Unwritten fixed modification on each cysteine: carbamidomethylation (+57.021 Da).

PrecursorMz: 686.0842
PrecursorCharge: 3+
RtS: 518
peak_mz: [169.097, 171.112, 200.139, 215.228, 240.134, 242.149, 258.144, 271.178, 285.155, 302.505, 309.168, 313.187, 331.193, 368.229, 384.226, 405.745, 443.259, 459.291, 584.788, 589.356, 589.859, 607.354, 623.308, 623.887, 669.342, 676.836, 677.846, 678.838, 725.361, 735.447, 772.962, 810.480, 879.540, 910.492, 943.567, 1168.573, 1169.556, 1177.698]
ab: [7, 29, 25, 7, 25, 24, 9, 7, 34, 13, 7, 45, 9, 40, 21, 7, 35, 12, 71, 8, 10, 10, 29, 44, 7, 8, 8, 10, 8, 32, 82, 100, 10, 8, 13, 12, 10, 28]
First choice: VAAAAKPAAKPAAKPAAKPAQK
Confidence: 0.90
Not ruled out: none found
Modifications: none
Calculated mass: 2055.2317 Da
Share of listed intensity explained: 70%
Backbone bonds with an ion: 8 of 21
Protein match: Large ribosomal subunit protein uL23 N-terminal domain-containing protein (100119686, A0A7M7M2D1)
Annotation:
y8+	810.480
y16++	772.962
b4+	313.187
b14++	623.887
internal AAKP	368.229
y4+	443.259
internal AAAA	285.155
b2+	171.112
y12+	1177.698
internal PAA	240.134
internal AK	200.139
b3+	242.149
b5+	384.226
y20++	943.567
y12++ M+1	589.859
b10+	879.540
y2-NH3+	258.144
y12++	589.356
y8++	405.745
internal PA	169.097
internal AAK	271.178

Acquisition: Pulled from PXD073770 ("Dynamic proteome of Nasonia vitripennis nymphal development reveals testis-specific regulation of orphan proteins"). Organism: Nasonia vitripennis. Protein cleavage by trypsin. Note that the instrument was Q Exactive HF.